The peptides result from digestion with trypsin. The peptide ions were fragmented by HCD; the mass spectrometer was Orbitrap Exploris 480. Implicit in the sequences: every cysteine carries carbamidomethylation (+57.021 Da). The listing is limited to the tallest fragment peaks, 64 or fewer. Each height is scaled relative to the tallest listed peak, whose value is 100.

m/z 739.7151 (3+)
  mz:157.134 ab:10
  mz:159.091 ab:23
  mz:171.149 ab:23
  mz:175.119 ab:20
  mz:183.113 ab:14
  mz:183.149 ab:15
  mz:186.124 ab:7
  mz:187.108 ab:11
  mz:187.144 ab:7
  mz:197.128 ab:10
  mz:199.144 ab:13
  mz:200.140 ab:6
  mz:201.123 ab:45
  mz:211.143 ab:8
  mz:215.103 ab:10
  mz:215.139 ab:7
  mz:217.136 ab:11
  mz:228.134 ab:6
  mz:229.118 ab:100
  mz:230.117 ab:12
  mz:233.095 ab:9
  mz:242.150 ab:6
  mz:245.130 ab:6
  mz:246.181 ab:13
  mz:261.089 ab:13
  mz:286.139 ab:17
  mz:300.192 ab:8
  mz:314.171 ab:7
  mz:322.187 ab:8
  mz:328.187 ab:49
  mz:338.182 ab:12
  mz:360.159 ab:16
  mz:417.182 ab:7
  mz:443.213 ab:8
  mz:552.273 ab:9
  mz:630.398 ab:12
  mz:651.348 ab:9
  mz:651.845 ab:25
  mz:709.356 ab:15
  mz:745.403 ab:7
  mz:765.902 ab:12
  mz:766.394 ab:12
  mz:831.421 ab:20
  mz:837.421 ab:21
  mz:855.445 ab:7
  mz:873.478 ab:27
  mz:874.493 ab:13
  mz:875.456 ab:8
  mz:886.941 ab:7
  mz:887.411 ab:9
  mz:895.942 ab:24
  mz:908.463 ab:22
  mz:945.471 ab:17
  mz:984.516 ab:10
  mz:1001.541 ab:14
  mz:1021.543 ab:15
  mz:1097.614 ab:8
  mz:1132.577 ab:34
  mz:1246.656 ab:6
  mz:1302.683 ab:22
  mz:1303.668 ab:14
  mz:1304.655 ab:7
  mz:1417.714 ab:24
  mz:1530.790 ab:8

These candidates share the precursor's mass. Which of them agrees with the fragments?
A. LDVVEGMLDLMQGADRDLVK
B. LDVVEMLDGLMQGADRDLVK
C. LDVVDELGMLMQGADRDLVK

Answer: B
How many b and y ions match? 10 for A, 16 for B and 9 for C.

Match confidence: 99%
Assigned peaks: 246.18 y2, 630.40 y5, 873.48 y8, 1001.54 y9, 1132.58 y10, 1302.68 y12, 651.85 y12^2, 1417.71 y13, 709.36 y13^2, 1530.79 y14, 765.90 y14^2, 831.42 y15^2, 895.94 y16^2, 945.47 y17^2, 229.12 b2, 328.19 b3, 984.52 y9-NH3, 886.94 y16-H2O^2, 201.12 a2, 300.19 a3, 171.15 internal VV-CO, 187.11 internal DV-CO, 199.14 internal VV, 215.10 internal DV, 217.14 internal ML-CO, 233.10 internal EM-CO, 245.13 internal ML, 261.09 internal EM, 286.14 internal LDG, 314.17 internal DVV, 360.16 internal VEM, 417.18 internal MLDG, 443.21 internal DVVE